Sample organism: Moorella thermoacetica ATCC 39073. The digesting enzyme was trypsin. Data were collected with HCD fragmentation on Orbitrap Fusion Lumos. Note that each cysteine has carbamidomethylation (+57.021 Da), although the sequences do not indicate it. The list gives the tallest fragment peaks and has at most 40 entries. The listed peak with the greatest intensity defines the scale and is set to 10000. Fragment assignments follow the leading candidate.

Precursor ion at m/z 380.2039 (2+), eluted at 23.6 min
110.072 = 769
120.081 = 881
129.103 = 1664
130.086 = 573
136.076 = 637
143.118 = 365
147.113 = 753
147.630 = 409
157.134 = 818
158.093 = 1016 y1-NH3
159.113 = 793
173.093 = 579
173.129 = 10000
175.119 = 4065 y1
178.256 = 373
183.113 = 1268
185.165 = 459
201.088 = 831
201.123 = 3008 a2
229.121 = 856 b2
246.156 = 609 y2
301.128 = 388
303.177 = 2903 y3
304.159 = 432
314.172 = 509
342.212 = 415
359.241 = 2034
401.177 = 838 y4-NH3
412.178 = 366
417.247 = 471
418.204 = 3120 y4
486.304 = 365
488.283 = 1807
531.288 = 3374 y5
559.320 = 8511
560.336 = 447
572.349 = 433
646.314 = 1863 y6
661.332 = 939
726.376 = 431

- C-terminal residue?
  Arginine, i.e. R.

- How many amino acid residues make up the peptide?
  7 residues.

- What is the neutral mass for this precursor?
  758.393 Da; that is (m/z − 1.00728) times 2.

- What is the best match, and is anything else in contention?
  * LDLDGAR	confident

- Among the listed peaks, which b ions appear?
  b2.

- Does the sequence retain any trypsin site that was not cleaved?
  No, none.